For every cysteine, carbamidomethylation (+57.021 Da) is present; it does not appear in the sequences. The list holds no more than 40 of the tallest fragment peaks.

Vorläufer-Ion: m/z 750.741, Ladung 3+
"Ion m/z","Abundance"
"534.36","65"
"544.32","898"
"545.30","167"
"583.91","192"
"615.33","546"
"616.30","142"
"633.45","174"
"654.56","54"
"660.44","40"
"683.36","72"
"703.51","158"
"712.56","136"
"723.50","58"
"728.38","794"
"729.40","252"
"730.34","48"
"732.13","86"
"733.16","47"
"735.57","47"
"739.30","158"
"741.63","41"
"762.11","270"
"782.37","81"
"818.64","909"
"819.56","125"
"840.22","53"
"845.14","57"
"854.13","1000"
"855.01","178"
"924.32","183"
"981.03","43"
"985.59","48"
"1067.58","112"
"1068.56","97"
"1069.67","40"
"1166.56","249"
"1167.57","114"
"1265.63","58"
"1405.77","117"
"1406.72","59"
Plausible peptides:
* TGLNPAEVGDIVVGTVLAPGSQR, probability 0.90
Modifications: none
Chemical formula: C97H164N28O33
Theoretical neutral mass: 2249.2016 Da
Matched intensity: 80%
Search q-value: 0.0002
Protein's organism: Ceratopteris richardii
Precursor neutral mass: 2249.201 Da
Identified fragments:
- y5, 544.32
- y5 13C, 545.30
- y6, 615.33
- y6 13C, 616.30
- b13(2+), 633.45
- b7, 683.36
- b15-H2O(2+), 703.51
- b15(2+), 712.56
- y7, 728.38
- y7 13C, 729.40
- b16(2+), 762.11
- b8, 782.37
- b17(2+), 818.64
- b18-H2O(2+), 845.14
- b18(2+), 854.13
- y20-H2O(2+), 981.03
- y10, 985.59
- b11, 1067.58
- b12, 1166.56
- b12 13C, 1167.57
- b13, 1265.63
- b15-H2O, 1405.77

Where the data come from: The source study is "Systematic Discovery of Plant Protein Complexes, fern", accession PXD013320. The sample analysed here came from Ceratopteris richardii. Sample conditions: run type: fraction series; material: frond extract; extract: native extract, size exclusion chromatography. Digestion enzyme: trypsin. The measurements were made on Orbitrap Fusion. Fragment m/z values are accurate only to about 0.5.